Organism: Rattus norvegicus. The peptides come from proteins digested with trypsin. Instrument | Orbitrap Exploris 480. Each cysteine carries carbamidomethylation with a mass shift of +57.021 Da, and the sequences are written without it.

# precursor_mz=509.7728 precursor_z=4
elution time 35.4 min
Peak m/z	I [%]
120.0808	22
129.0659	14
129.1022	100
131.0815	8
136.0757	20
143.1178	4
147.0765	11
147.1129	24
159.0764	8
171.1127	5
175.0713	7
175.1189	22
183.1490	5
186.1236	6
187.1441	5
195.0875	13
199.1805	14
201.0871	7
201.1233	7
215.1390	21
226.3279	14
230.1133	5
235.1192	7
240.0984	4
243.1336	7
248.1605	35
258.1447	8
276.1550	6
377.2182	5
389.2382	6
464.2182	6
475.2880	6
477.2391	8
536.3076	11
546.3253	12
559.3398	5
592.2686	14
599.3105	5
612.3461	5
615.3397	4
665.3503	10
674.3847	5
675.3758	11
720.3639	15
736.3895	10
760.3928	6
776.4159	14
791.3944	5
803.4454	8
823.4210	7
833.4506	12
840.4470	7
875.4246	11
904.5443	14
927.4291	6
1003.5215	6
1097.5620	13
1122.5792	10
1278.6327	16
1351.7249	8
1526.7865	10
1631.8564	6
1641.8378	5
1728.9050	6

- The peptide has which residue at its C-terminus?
  Residue: arginine (R).

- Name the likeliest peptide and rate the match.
  IGHPHGLQVTYLKDNSTR
Confidence: almost certain, 99%
Also possible: n/a

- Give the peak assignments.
  175.1189 is y1, 477.2391 is y4, 592.2686 is y5, 720.3639 is y6, 833.4506 is y7, 1097.5620 is y9, 1631.8564 is y14, 1728.9050 is y15, 171.1127 is b2, 599.3105 is b6, 840.4470 is b8, 823.4210 is b8-NH3, 143.1178 is a2, 136.0757 is imm. Y

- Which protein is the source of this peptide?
  ArfGAP with dual PH domains 1 (Adap1, A0A8I5ZRW6), residues 239 to 256 (not unique: other genes encoding it, 2).